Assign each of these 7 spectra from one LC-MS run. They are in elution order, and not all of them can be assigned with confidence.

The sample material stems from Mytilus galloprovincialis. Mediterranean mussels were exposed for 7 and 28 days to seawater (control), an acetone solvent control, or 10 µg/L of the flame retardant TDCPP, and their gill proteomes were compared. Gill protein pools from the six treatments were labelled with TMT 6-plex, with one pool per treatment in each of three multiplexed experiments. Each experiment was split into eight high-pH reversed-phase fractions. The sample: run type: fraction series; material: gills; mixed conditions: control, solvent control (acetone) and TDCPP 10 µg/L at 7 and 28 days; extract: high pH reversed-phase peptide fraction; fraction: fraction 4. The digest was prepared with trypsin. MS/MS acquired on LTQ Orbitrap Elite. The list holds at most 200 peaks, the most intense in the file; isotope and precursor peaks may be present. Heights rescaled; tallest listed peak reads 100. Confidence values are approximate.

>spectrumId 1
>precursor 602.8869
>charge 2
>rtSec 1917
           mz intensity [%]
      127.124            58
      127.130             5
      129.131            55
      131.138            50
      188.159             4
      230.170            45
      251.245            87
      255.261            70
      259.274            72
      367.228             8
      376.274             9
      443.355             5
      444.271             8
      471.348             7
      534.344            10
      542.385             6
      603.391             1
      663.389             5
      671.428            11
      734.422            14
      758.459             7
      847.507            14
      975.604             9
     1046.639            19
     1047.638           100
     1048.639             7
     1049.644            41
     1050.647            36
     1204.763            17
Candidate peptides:
* (tmt)-KLAESAK(tmt) (confidence 45%)
* K(tmt)LAESAK(tmt) (confidence 45%)
The site of the modification is ambiguous.
Identified fragments (best match): tag reporter at 127.124; tag reporter at 127.130; tag reporter at 129.131; tag reporter at 131.138; intact tag at 230.170; y1 at 376.274; a2 at 443.355; b2 at 471.348; y3 at 534.344; b3 at 542.385; y4 at 663.389; b4 at 671.428; y5 at 734.422; b5 at 758.459; y6 at 847.507; precursor at 1204.763

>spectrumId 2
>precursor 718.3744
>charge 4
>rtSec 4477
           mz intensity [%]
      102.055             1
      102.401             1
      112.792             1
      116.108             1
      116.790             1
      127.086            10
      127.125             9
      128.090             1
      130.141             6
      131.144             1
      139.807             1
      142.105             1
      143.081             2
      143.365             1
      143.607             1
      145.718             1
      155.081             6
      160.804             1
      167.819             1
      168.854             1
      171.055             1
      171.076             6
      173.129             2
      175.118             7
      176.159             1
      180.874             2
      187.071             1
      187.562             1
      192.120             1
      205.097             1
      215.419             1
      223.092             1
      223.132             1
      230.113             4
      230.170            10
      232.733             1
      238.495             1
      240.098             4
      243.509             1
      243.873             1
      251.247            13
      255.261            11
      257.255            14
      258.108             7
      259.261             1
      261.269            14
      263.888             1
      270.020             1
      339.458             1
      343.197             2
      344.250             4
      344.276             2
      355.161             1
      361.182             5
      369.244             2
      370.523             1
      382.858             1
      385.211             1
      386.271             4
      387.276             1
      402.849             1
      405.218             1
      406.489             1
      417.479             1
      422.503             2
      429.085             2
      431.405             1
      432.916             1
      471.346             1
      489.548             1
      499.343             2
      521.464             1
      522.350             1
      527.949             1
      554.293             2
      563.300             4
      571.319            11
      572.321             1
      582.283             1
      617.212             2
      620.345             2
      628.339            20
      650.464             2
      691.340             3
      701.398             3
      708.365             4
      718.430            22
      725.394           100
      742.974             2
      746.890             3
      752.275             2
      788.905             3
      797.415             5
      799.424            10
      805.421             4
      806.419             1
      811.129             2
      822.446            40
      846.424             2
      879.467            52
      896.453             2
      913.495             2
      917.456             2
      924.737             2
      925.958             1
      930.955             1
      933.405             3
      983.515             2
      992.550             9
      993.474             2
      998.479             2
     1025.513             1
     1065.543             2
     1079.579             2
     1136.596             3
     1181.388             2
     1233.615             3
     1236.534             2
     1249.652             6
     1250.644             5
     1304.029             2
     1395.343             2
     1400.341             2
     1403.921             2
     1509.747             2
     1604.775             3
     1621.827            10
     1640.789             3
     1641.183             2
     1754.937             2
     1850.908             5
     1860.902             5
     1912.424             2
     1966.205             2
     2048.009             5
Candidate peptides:
* (tmt)-RGPSGERGPSGPAGEP(ox)GSLGPPGPIGER (confidence 40%)
* other (confidence 60%)
Identified fragments: immonium E at 102.055; GP-CO internal at 127.086; tag reporter at 127.125; GP-CO internal isotope at 128.090; tag reporter at 130.141; tag reporter at 131.144; P(ox)G-CO internal at 143.081; GP internal at 155.081; P(ox)G internal at 171.076; y1 at 175.118; GE internal at 187.071; intact tag at 230.170; AGE-H2O internal at 240.098; AGE internal at 258.108; PAGE internal at 355.161; y3 at 361.182; b1 at 386.271; b1 isotope at 387.276; y5-NH3 at 554.293; y5 at 571.319; y5 isotope at 572.321; y6 at 628.339; y7-NH3 at 708.365; y7 at 725.394; b14(2+) at 746.890; y8-NH3 at 805.421; y8-NH3 isotope at 806.419; y8 at 822.446; y9 at 879.467; b17(2+) at 896.453; b18-H2O(2+) at 930.955; y10 at 992.550; y11 at 1079.579; y12 at 1136.596; y13 at 1249.652; b15 at 1621.827; b18-H2O at 1860.902

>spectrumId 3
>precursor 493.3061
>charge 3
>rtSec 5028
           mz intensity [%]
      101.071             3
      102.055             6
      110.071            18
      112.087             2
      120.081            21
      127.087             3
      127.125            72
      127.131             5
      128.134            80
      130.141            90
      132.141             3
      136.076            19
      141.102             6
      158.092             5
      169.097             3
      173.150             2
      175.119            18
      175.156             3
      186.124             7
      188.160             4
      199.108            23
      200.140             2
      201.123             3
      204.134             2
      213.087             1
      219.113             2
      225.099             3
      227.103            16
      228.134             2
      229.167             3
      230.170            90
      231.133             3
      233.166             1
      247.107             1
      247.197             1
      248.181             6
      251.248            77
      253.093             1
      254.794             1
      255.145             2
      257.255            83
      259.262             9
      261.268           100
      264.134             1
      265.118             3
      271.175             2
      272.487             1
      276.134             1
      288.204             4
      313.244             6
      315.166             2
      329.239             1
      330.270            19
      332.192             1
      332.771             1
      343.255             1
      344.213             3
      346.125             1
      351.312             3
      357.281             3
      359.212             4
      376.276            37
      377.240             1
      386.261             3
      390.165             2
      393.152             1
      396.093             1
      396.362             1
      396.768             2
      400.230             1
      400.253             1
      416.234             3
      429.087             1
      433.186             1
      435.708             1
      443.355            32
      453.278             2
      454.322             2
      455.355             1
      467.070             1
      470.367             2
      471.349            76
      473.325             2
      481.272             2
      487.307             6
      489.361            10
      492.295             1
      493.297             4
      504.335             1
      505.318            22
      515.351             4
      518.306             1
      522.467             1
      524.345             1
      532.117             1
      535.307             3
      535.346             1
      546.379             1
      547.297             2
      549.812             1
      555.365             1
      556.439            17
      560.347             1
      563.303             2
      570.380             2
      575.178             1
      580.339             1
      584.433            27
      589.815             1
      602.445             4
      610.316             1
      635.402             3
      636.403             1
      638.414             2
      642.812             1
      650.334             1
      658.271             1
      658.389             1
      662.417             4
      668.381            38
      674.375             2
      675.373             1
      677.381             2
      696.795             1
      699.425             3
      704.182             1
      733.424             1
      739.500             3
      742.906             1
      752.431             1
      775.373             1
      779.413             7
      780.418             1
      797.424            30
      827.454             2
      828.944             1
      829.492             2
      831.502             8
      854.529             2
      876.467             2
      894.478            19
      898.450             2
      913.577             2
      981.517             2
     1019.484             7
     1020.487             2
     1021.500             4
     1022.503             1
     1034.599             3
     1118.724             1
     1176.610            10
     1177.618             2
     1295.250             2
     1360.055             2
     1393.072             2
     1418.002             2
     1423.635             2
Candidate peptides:
* K(tmt)LIPEYEK(tmt) (confidence 85%)
* (tmt)-KLIPEYEK(tmt) (confidence 10%)
The site of the modification is ambiguous.
Modified residues: a TMT 6/10/11-plex tag on K1 and a TMT 6/10/11-plex tag on K8
Bond coverage: 6 of 7
From protein: Protein disulfide-isomerase (MGAL_10B041861, A0A8B6G1S8)
Protein's organism: Mytilus galloprovincialis
Order not fixed by the main ion series: K1-L2
Identified fragments (best match): immonium E at 102.055; tag reporter at 127.125; tag reporter at 127.131; tag reporter at 128.134; tag reporter at 130.141; immonium Y at 136.076; intact tag at 230.170; a1 at 330.270; y1 at 376.276; PEY internal at 390.165; a2 at 443.355; b2-NH3 at 454.322; b2 at 471.349; y2-H2O at 487.307; y2 at 505.318; a3 at 556.439; b3 at 584.433; y3 at 668.381; y4-H2O at 779.413; y4-H2O isotope at 780.418; y4 at 797.424; y5-H2O at 876.467; y5 at 894.478

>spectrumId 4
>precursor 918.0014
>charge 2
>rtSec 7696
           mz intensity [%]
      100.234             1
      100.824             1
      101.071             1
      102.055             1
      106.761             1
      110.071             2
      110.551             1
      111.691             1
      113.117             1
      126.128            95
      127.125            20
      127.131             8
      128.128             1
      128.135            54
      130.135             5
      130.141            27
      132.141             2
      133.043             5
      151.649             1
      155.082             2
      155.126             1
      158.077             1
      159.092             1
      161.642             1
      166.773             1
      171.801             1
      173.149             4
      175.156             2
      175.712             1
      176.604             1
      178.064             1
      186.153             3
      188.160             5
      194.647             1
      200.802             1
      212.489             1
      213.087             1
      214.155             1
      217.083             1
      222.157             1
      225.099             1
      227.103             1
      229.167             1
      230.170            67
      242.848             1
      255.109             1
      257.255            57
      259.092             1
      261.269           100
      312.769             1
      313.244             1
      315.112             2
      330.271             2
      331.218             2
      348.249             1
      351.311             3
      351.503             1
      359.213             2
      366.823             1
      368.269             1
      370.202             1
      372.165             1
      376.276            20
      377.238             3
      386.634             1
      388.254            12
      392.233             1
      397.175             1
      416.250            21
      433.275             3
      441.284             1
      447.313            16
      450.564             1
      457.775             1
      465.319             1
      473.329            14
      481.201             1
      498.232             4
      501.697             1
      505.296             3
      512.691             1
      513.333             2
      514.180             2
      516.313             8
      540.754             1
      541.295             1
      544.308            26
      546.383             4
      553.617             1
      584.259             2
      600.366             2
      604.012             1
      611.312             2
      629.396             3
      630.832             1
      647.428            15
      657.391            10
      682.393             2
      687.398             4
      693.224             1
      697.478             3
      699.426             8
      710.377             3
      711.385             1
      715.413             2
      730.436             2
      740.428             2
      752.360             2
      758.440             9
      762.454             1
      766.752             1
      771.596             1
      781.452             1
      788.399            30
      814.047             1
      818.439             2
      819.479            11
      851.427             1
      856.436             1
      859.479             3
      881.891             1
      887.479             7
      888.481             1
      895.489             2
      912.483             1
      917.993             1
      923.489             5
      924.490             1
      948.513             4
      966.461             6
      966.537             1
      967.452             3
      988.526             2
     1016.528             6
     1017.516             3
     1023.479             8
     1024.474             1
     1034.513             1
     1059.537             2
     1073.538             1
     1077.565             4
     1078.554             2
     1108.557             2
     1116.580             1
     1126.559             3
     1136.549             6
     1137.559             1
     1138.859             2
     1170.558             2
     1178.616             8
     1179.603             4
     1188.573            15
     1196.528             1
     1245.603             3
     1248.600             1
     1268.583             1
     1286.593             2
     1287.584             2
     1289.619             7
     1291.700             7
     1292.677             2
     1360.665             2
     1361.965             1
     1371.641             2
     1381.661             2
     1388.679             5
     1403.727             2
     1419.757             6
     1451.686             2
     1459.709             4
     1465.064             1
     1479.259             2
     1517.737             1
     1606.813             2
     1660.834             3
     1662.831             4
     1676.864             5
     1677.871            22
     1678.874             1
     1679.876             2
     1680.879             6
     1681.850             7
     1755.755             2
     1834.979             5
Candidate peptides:
* (tmt)-WQLTEEGDTVAK(tmt) (confidence 75%)
* other (confidence 25%)
Identified fragments: immonium Q at 101.071; immonium E at 102.055; tag reporter at 126.128; tag reporter at 127.125; tag reporter at 127.131; tag reporter at 128.128; tag reporter at 128.135; tag reporter at 130.135; tag reporter at 130.141; immonium W at 159.092; intact tag at 230.170; y1 at 376.276; a1 at 388.254; b1 at 416.250; y2 at 447.313; a2 at 516.313; b2 at 544.308; y3 at 546.383; a3 at 629.396; y4 at 647.428; b3 at 657.391; y11(2+) at 710.377; b4-H2O at 740.428; b4 at 758.440; y5 at 762.454; y6 at 819.479; b5 at 887.479; b5 isotope at 888.481; y7 at 948.513; a6 at 988.526; b6 at 1016.528; y8-H2O at 1059.537; b7 at 1073.538; y8 at 1077.565; b8-H2O at 1170.558; y9 at 1178.616; b8 at 1188.573; b9 at 1289.619; y10 at 1291.700; b10-NH3 at 1371.641; b10 at 1388.679; y11 at 1419.757; b11 at 1459.709

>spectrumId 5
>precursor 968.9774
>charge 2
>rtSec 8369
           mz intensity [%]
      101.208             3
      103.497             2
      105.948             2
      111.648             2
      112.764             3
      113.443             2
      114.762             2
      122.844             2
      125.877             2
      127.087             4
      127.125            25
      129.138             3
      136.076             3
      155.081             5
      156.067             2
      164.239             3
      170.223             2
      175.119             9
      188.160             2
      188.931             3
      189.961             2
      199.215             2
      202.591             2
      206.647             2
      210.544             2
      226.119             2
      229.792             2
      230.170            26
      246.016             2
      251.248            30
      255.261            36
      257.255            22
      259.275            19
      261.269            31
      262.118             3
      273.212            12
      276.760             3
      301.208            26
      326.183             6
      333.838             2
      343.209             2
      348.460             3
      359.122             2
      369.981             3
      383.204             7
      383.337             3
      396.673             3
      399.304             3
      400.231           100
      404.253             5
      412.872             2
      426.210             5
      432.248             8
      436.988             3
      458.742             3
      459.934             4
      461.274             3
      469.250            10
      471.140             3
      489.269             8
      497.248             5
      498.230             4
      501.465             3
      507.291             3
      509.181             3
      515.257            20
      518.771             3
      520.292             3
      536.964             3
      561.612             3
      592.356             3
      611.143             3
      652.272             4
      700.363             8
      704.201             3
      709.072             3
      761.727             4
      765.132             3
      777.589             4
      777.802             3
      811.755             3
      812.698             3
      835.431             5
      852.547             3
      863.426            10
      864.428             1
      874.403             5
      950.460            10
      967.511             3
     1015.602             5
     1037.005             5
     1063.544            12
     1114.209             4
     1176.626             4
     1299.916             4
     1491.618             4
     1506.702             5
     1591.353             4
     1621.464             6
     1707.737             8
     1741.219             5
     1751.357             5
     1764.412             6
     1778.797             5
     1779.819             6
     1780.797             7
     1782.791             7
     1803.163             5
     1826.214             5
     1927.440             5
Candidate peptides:
* (tmt)-AMGPNYSIIMDN(deam)GPAR (confidence 90%)
Modified residues: a TMT 6/10/11-plex tag on the N-terminus and deamidation on N12
Bond coverage: 12 of 15
From protein: Leucyl aminopeptidase (MGAL_10B063438, A0A8B6EFR5)
Protein's organism: Mytilus galloprovincialis
Order not fixed by the main ion series: P4-N5, M10-D11, P14-A15
Identified fragments: tag reporter at 127.125; tag reporter at 129.138; immonium Y at 136.076; y1 at 175.119; GPA internal at 226.119; intact tag at 230.170; a1 at 273.212; b1 at 301.208; y3-NH3 at 326.183; y3 at 343.209; y4-NH3 at 383.204; y4 at 400.231; a2 at 404.253; b2 at 432.248; a3 at 461.274; b3 at 489.269; y5-NH3 at 498.230; y5 at 515.257; b5 at 700.363; a6 at 835.431; b6 at 863.426; b6 isotope at 864.428; y8 at 874.403; b7 at 950.460; b8 at 1063.544; b9 at 1176.626

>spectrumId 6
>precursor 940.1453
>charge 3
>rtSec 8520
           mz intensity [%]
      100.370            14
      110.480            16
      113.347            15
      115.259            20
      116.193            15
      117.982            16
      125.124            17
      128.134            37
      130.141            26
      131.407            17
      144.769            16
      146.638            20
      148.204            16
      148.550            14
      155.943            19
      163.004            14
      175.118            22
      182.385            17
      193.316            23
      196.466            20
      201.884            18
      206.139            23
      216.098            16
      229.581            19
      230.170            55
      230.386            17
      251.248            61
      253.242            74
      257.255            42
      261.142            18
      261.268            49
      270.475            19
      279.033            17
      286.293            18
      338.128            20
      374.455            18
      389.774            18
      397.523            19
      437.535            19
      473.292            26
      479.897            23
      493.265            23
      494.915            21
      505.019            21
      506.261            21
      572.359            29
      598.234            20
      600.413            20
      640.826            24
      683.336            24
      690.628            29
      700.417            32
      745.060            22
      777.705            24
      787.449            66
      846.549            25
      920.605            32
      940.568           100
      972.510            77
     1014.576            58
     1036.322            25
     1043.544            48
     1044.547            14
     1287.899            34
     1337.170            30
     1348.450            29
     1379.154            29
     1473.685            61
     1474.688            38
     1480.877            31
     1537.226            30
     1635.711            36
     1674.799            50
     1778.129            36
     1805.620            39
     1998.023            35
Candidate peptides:
* DK(tmt)VQSLNMSLSDNNAALNELQER (confidence 90%)
Modified residues: a TMT 6/10/11-plex tag on K2
Bond coverage: 9 of 22
From protein: Rootletin (MGAL_10B000947, A0A8B6DRF6)
Protein's organism: Mytilus galloprovincialis
Order not fixed by the main ion series: D1-K2, L6-N7, M8-L10, S11-N14, A16-E22
Identified fragments: tag reporter at 128.134; tag reporter at 130.141; y1 at 175.118; intact tag at 230.170; b2 at 473.292; b3 at 572.359; b4 at 700.417; b5 at 787.449; y8 at 972.510; b7 at 1014.576; y9 at 1043.544; y9 isotope at 1044.547; y13 at 1473.685; y13 isotope at 1474.688

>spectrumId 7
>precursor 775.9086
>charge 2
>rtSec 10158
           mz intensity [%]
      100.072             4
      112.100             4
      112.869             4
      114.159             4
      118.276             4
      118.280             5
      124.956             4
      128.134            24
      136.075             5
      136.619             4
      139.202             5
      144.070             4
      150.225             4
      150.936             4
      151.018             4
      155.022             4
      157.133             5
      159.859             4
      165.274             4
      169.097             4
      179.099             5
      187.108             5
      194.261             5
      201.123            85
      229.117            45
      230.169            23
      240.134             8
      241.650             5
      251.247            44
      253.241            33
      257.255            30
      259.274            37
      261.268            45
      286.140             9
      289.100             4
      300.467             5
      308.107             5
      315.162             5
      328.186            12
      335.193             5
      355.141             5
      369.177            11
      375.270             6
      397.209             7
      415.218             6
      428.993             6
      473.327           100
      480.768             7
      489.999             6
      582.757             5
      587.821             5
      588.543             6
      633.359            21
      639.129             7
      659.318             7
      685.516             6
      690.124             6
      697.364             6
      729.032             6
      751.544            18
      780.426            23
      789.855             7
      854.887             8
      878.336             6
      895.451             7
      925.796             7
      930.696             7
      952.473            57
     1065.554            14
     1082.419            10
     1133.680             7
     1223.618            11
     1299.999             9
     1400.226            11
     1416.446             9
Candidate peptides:
* DLVSAIGDFC(cam)PK(tmt) (confidence 99%)
Modified residues: carbamidomethylation on C10 and a TMT 6/10/11-plex tag on K12
Bond coverage: 9 of 11
From protein: Malate dehydrogenase (MGAL_10B042068, A0A8B6C2Y2)
Protein's organism: Mytilus galloprovincialis
Order not fixed by the main ion series: D1-L2, P11-K12
Identified fragments: tag reporter at 128.134; VS-H2O internal at 169.097; VS internal at 187.108; a2 at 201.123; b2 at 229.117; intact tag at 230.169; IGD internal at 286.140; FC(cam) internal at 308.107; b3 at 328.186; b4-H2O at 397.209; b4 at 415.218; y2 at 473.327; y3 at 633.359; y4 at 780.426; y5 at 895.451; y6 at 952.473; y7 at 1065.554; y9 at 1223.618